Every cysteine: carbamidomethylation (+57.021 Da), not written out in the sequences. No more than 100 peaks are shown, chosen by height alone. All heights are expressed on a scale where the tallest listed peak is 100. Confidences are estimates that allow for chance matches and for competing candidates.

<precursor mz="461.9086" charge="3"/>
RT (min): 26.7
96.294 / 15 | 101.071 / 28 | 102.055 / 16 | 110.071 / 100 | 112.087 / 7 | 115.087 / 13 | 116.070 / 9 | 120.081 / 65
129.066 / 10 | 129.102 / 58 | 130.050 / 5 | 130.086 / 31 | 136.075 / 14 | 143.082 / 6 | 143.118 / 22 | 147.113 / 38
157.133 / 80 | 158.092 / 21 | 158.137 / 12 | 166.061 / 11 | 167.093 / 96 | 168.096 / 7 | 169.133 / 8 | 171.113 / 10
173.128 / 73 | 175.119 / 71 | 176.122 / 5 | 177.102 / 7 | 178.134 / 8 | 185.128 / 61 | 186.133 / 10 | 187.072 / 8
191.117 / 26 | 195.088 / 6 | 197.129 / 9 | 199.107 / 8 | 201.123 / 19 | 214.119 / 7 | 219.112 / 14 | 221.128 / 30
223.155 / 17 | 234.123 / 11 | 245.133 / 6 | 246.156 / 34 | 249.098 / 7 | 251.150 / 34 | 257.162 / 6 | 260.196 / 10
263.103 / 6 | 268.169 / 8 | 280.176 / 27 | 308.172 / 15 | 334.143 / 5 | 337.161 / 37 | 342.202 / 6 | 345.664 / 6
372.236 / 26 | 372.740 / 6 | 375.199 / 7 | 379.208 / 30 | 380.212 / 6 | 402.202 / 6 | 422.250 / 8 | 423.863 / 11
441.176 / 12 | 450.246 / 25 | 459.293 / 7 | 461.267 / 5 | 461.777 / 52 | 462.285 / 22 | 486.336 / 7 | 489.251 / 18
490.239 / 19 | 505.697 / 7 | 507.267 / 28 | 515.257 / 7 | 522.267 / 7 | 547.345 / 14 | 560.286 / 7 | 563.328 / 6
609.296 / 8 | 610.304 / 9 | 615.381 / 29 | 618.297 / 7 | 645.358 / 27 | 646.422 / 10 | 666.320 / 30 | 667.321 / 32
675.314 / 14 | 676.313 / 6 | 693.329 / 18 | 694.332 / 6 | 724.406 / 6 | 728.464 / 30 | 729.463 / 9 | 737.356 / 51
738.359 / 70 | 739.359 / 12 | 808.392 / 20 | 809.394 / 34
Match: AQHILQGEQGFR
ID confidence: confident, 99%
PTMs: none
Molecular formula: C60H94N20O18
Calculated monoisotopic mass: 1382.7055 Da
Precursor error: -1.1 ppm
Intensity explained: 25%
Bond coverage: 7 of 11
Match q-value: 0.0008
Protein match: DNA polymerase II (polB, P21189)
Taxon: Escherichia coli
Measured neutral mass: 1382.704 Da
Residues whose order the peaks leave open: A1-H3, G7-E8, G10-F11
Assignments: 175.119 y1+, 379.208 y3+, 507.267 y4+, 693.329 y6+, 337.161 b3+, 450.246 b4+, 563.328 b5+, 158.092 y1-NH3+, 490.239 y4-NH3+, 618.297 y5-H2O+, 675.314 y6-H2O+, 422.250 a4+, 101.071 imm. Q, 102.055 imm. E, 110.071 imm. H, 112.087 imm. R-NH3, 120.081 imm. F, 176.122 y1+ isotope, 380.212 y3+ isotope, 676.313 y6-H2O+ isotope, 694.332 y6+ isotope

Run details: Source species: Escherichia coli. Enzymatic digestion was performed using trypsin. Instrument: Q Exactive (fragmentation by HCD).